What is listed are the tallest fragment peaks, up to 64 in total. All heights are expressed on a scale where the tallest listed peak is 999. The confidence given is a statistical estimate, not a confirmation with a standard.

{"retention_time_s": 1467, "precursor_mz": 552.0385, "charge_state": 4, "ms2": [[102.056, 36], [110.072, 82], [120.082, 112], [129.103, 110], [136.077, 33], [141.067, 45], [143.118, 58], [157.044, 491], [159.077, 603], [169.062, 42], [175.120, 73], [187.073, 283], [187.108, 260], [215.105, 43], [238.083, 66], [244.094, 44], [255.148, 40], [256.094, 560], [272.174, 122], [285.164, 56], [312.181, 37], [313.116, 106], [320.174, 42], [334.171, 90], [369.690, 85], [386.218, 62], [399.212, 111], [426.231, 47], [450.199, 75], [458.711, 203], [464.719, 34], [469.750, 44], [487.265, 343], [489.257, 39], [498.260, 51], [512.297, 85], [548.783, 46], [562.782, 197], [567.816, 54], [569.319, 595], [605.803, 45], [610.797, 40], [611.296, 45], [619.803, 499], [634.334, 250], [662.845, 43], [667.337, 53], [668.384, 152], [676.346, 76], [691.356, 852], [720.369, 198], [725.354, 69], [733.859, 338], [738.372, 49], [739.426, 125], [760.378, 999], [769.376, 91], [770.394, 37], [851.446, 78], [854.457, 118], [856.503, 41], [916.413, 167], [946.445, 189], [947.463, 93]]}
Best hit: RPEFHALSGENLDAVGLSHR
Conf.: 99%
Mods: none | Formula: C95H149N31O30 | Monoisotopic mass: 2204.1087 Da | Error: +7.4 ppm | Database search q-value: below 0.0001 | Protein: tRNA (adenine(58)-N(1))-methyltransferase TrmI (C3Y92_07690, A0A4P6HKH0) | Observed mass: 2204.125 Da | Order not fixed by the main ion series: R1-H5
Identified fragments: 102.056 imm(E), 110.072 imm(H), 120.082 imm(F), 159.077 internal-GE-CO, 169.062 internal-GE-H2O, 175.120 y1, 187.073 internal-GE, 244.094 internal-EN, 285.164 y5(2+), 312.181 y2, 334.171 b5(2+), 369.690 b6(2+), 399.212 y3, 426.231 b7(2+), 469.750 b8(2+), 489.257 b9-H2O(2+), 498.260 b9(2+), 512.297 y4, 562.782 b10(2+), 569.319 y5, 610.797 b11-H2O(2+), 611.296 b11-NH3(2+), 619.803 b11(2+), 634.334 y12(2+), 667.337 b5, 668.384 y6, 676.346 b12(2+), 720.369 b6-H2O, 725.354 b13-NH3(2+), 733.859 b13(2+), 738.372 b6, 739.426 y7, 760.378 b14-H2O(2+), 769.376 b14(2+), 854.457 y8

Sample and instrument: The proteins had been digested by trypsin. Note that the data were acquired on Orbitrap Exploris 480 with HCD fragmentation.